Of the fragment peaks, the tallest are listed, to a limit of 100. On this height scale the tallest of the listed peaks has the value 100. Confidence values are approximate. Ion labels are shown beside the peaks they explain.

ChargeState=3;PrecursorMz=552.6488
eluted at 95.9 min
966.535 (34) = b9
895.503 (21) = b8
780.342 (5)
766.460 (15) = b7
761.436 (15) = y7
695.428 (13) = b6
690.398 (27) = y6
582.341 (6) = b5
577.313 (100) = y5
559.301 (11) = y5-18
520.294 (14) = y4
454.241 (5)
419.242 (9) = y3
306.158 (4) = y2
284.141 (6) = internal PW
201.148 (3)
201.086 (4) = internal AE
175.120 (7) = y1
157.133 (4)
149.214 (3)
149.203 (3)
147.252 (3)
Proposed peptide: KPWIGLAEALGTLMR (99%)
Chemical formula: C76H126N20O19S
Calculated monoisotopic mass: 1654.9229 Da
Explained intensity: 91%
Protein match: D-3-phosphoglycerate dehydrogenase (PHGDH, O43175)
Neutral mass: 1654.925 Da
Specificity: one end was not made by the enzyme
Residues whose order the peaks leave open: K1-G5

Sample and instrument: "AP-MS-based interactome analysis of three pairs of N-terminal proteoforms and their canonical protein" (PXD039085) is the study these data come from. This sample is of Homo sapiens origin. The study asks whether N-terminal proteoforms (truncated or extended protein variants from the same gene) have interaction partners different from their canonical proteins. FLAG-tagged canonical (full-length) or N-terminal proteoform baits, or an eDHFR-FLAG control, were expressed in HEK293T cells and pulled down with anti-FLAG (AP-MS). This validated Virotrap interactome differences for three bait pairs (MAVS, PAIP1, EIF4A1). Sample details: strain: HEK293T; material: cells (anti-FLAG pull-down from lysate); treatment: bait PAIP1-FLAG canonical (full-length). The enzyme used for digestion was trypsin. Which instrument and fragmentation? Q Exactive HF and HCD.